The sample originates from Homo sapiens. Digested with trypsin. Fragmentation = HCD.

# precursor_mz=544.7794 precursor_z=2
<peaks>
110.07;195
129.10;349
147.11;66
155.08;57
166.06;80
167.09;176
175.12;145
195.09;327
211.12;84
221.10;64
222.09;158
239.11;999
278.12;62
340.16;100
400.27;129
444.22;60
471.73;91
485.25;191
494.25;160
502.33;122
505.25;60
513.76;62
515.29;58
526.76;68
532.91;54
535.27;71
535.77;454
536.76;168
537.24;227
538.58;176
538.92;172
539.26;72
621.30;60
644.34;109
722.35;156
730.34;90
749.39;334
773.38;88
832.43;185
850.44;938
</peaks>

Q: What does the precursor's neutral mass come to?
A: (m/z − 1.00728) × 2 = 1087.544 Da.

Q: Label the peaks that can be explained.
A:
y1 +K: 147.11
y6: 749.39
y7 +T: 850.44
y8(2+) +H: 494.25
b2 +TH: 239.11
b3 +T: 340.16
b8(2+): 471.73
y1-H2O: 129.10
y7-H2O: 832.43
y8-H2O(2+): 485.25
b2-H2O: 221.10
a2: 211.12
parent-H2O(2+): 535.77
internal TGER: 444.22
imm(H): 110.07

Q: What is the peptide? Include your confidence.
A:
1) THTGERPYK | firm, 98%

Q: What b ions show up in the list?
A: b2, b3 and b8.